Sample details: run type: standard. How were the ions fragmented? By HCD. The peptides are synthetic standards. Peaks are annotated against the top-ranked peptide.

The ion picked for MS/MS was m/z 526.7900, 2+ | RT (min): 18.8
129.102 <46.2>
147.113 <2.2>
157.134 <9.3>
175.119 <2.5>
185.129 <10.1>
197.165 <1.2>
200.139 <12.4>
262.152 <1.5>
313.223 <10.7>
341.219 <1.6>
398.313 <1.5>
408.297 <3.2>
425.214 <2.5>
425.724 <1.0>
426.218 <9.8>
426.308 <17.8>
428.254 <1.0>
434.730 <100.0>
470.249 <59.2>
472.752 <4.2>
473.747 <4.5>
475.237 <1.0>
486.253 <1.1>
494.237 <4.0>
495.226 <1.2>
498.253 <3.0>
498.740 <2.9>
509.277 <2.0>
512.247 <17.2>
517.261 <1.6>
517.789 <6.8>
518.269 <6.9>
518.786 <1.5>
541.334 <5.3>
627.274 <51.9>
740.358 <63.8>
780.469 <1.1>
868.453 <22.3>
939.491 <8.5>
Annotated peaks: y1 = 175.119, y2 = 262.152, y3 = 425.214, y4 = 512.247, y5 = 627.274, y6 = 740.358, y7 = 868.453, y7++ = 434.730, y8 = 939.491, y8++ = 470.249, b2 = 185.129, b3 = 313.223, b4 = 426.308, b5 = 541.334, y4-H2O = 494.237, y7-H2O++ = 425.724, y7-NH3++ = 426.218, b4-H2O = 408.297, a2 = 157.134, a4 = 398.313, p-H2O++ = 517.789, int AK = 200.139
Ranking:
1. IAKIDSYSR: confident, 99%
Molecular formula: C46H77N13O15
Calculated mass: 1051.5662 Da
Intensity explained: 84%
Bond coverage: 8 of 8
Neutral mass: 1051.565 Da
Order not fixed by the main ion series: none